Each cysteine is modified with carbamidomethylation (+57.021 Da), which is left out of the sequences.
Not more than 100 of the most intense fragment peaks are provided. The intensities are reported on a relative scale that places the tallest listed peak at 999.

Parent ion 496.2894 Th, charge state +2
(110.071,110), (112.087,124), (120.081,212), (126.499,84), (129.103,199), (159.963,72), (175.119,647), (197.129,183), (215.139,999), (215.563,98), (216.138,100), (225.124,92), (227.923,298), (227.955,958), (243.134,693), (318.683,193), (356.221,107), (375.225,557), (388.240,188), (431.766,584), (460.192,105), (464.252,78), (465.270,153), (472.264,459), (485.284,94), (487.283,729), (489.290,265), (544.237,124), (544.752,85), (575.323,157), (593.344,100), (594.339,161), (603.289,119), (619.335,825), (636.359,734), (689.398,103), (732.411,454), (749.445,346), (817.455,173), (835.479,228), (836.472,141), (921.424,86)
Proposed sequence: ELIFTGRR (prob. 99%)
Calculated mass: 990.5611 Da
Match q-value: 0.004
Precursor neutral mass: 990.564 Da
Peak annotations: a2 215.139 | y5-NH3 619.335 | y5 636.359 | parent-H2O^2 487.283 | b2 243.134 | y1 175.119 | y7^2 431.766 | y6^2 375.225 | y4-NH3 472.264 | y6-NH3 732.411 | y6 749.445 | y4 489.290 | imm. F 120.081 | y5^2 318.683 | y3 388.240 | b7 817.455 | imm. R-NH3 112.087 | b3 356.221 | b2-H2O 225.124

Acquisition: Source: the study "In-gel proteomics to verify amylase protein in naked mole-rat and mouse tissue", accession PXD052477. Species listed for the study: Mus musculus and Heterocephalus glaber. Sample details: extract: in-gel tryptic digest. Cleaved with trypsin. MS2 spectra: HCD, acquired on Orbitrap Exploris 480.